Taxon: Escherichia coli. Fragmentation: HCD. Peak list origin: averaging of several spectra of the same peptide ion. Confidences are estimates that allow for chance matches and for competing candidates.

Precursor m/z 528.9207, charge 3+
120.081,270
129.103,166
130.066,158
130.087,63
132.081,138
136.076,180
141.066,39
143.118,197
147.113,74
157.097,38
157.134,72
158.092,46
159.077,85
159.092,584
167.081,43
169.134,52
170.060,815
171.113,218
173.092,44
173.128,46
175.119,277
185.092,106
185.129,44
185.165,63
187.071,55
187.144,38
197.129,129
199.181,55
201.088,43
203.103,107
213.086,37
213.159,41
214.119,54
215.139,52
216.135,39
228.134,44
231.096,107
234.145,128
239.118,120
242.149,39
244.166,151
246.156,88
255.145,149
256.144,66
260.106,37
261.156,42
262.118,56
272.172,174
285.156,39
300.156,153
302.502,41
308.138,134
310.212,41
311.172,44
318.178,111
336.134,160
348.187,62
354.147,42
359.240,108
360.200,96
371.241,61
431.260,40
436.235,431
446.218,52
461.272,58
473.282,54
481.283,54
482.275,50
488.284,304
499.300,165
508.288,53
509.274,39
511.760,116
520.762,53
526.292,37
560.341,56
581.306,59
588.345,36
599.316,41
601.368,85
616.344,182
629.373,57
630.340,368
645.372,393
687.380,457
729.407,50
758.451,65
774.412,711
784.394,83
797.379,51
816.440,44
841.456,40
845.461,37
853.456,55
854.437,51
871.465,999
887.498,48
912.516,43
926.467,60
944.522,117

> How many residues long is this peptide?
Residues: 13.

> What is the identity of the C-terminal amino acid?
Arginine (R).

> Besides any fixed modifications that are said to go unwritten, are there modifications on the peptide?
The answer is no.

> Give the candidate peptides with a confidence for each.
  TEFNYNSVMQVPR (99%)

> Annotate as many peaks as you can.
| m/z | ion |
|---|---|
| 630.340 | y5+ |
| 175.119 | y1+ |
| 120.081 | imm F |
| 136.076 | imm Y |
| 272.172 | y2+ |
| 499.300 | y4+ |
| 255.145 | y2-NH3+ |
| 231.096 | b2+ |
| 203.103 | a2+ |
| 371.241 | y3+ |
| 481.283 | y4-H2O+ |
| 729.407 | y6+ |
| 482.275 | y4-NH3+ |
| 158.092 | y1-NH3+ |
| 816.440 | y7+ |
| 213.086 | b2-H2O+ |

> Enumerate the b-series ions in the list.
b2.

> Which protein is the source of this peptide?
Large ribosomal subunit protein uL5 (rplE, P62399), residues 18 to 30.

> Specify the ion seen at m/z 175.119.
The peak at m/z 175.119 is assigned to y1+, which represents the last residue (R), charge 1+.

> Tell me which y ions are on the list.
y1, y2, y3, y4, y5, y6 and y7.